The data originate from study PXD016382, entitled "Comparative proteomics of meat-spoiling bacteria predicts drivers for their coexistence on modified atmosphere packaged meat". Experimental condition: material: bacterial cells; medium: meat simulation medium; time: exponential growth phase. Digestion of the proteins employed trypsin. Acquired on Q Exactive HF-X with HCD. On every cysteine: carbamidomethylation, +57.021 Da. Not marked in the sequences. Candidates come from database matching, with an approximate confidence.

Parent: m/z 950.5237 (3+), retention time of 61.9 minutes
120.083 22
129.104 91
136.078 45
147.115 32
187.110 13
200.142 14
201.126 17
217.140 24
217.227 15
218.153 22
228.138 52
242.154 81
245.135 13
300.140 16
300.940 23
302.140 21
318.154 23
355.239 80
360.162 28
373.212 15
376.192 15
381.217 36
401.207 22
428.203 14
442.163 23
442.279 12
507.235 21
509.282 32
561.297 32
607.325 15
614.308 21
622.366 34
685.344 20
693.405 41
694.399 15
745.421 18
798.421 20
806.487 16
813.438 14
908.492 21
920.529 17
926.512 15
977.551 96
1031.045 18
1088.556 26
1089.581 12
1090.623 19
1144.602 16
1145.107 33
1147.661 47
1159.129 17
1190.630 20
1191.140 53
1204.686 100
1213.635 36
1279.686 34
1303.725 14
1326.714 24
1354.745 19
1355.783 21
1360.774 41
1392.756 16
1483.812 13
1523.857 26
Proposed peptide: no peptide assigned
Neutral mass: 2848.549 Da